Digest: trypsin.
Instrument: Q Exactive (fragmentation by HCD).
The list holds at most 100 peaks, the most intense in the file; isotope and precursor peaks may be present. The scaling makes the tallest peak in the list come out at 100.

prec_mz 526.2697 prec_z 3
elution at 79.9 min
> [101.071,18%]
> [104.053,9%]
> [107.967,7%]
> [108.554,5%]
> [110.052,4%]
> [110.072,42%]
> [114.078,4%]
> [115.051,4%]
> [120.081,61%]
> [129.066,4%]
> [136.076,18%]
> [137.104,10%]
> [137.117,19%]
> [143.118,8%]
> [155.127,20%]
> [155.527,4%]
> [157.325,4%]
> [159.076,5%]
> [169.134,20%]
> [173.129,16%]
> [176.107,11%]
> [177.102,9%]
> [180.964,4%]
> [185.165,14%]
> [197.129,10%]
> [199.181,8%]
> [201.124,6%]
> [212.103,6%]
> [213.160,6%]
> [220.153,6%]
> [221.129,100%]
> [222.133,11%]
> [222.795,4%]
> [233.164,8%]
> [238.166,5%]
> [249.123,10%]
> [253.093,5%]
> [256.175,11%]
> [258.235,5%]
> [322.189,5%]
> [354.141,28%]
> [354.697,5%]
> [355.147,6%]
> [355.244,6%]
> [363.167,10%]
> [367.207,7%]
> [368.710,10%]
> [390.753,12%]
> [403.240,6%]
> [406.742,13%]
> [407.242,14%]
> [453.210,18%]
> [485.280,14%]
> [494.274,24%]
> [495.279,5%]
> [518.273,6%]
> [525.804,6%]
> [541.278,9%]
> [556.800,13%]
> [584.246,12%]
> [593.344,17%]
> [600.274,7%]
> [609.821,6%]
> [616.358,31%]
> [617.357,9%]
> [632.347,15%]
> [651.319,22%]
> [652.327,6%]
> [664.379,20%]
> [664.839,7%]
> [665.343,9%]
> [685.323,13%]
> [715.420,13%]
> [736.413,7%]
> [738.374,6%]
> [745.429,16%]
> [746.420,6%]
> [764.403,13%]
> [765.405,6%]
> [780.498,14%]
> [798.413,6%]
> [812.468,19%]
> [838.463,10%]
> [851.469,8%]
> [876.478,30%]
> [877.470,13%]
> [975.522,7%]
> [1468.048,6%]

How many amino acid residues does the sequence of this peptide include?
It has 13 residues.

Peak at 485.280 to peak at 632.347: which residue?
Here the gap is 147.067, a match for phenylalanine (F) with its residue mass of 147.068.

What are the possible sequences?
TFTDHVMLFTQTK[Label:13C(6)15N(2)] (firm)

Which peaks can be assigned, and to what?
Imm-Q 101.07; Imm-M 104.05; Imm-H 110.07; Imm-F 120.08; y1-H2O 137.12; y1 155.13; a2 221.13; a2 13C 222.13; y2-H2O 238.17; b2 249.12; y2 256.18; int(TDH) 354.14; int(TDH) 13C 355.15; y3-NH3 367.21; int(TDHV) 453.21; y4 485.28; y9^2 556.80; b5-H2O 584.25; y5 632.35; y11^2 664.84; y11^2 13C 665.34; y12^2 738.37; y6 745.43; y7 876.48; y8 975.52